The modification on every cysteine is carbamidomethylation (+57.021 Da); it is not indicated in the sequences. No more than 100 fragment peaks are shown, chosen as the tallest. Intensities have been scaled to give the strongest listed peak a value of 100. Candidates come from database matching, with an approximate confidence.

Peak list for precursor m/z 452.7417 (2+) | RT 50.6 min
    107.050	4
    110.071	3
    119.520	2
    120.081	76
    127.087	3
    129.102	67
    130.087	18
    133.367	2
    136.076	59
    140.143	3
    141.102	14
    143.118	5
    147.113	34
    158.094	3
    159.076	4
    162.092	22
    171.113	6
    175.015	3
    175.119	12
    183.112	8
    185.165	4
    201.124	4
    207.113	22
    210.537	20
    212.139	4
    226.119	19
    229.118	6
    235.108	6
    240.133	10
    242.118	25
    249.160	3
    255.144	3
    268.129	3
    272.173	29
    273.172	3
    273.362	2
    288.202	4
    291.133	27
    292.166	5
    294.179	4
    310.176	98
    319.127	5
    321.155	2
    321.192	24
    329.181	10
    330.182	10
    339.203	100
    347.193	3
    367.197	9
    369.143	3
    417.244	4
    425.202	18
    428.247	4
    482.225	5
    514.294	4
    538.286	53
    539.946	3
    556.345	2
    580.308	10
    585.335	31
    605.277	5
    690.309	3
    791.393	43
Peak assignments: 147.113 y1 +K, 310.176 y2 +Y, 425.202 y3 +D, 538.286 y4 +L, 791.393 y7 +D(-h2o)GV, 268.129 b3 +LD(-h2o)G, 367.197 b4 +V, 129.102 y1-H2O, 130.087 y1-NH3, 292.166 y2-H2O, 183.112 a2, 240.133 a3, 339.203 a4, 136.076 immonium Y
Match: LD(-h2o)GVLDYK
How sure: 0.55

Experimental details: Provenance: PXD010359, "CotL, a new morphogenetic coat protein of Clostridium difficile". This sample is of Clostridioides difficile 630 origin. Experimental condition: strain: 630; material: spores; extract: total spore proteins, urea 8 M. Protease: trypsin. Which instrument and fragmentation? Q Exactive HF and HCD.